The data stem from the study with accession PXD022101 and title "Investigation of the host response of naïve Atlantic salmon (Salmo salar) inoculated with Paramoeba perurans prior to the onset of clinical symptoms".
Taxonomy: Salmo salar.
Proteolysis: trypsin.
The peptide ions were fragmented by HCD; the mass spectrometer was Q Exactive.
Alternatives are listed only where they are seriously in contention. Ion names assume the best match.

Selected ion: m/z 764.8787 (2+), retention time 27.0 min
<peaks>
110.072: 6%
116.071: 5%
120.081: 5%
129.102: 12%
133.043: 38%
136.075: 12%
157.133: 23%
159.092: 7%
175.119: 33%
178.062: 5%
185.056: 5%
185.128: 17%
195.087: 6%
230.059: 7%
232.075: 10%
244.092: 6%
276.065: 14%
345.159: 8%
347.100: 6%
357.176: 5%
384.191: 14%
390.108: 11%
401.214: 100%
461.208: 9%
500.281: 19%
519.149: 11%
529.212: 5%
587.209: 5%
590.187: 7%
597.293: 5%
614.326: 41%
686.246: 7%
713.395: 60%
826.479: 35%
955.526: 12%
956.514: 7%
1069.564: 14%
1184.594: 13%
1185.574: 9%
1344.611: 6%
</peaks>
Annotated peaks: 175.119 (y1 +R) | 401.214 (y3 +PE) | 500.281 (y4 +V) | 614.326 (y5 +N) | 713.395 (y6 +V) | 826.479 (y7 +I) | 955.526 (y8 +E) | 1069.564 (y9 +N) | 1184.594 (y10 +D) | 1344.611 (y11 +C(cam)) | 185.128 (b2 +IA) | 345.159 (b3 +C(cam)) | 384.191 (y3-17) | 597.293 (y5-17) | 686.246 (b6-17) | 157.133 (a2) | 232.075 (int(AC(cam))) | 244.092 (int(NE)) | 276.065 (int(C(cam)D)) | 347.100 (int(AC(cam)D)) | 357.176 (int(NEI)) | 390.108 (int(C(cam)DN)) | 519.149 (int(C(cam)DNE)) | 133.043 (immonium C(cam))
Peptide: IAC(cam)DNEIVNVPER, probability 0.99
Modified residues: carbamidomethylation on C3 | Theoretical neutral mass: 1527.7351 Da | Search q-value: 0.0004 | Precursor neutral mass: 1527.743 Da | Order taken from the database: I1-A2, P11-E12